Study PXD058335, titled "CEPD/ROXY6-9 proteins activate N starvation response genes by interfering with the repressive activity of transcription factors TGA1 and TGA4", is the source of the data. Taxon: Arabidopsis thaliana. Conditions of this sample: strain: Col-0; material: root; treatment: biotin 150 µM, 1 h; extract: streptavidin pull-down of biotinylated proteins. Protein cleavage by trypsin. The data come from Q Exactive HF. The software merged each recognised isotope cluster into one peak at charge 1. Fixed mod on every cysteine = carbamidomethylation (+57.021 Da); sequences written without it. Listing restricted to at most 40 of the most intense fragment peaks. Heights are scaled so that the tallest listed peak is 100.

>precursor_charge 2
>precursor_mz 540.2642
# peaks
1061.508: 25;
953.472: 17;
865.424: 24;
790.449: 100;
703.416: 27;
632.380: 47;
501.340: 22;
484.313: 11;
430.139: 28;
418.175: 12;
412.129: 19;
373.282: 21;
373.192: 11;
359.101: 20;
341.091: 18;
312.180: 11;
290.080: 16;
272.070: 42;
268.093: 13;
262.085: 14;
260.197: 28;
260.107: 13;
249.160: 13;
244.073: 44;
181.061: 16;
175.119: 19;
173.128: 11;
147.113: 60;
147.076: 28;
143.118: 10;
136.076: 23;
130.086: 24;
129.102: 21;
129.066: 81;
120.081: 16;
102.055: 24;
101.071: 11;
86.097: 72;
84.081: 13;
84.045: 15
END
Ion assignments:
ion	m/z
y(1)	147.113
y(2)	260.197
y(3)	373.282
y(4)	501.340
y(5)	632.380
y(6)	703.416
y(7)	790.449
b(2)	290.080
y(1)-H2O	129.102
y(1)-NH3	130.086
y(4)-NH3	484.313
b(2)-H2O	272.070
b(3)-H2O	359.101
b(4)-H2O	430.139
a(1)	102.055
a(2)	262.085
internal MQ	260.107
internal MQL	373.192
internal SAMQ	418.175
imm(E-H2O)	84.045
imm(K-NH3)	84.081
imm(L/I)	86.097
imm(Q)	101.071
Potential peptides:
* ECSAMQLIK	99%
Mods: only the fixed ones; Molecular formula: C44H78N12O15S2; Theoretical neutral mass: 1078.5151 Da; Mass error: -1.2 ppm; Explained intensity: 63%; Cleavages seen: 7 of 8; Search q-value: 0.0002; Precursor neutral mass: 1078.514 Da; Stretches of unproven order: E1-C2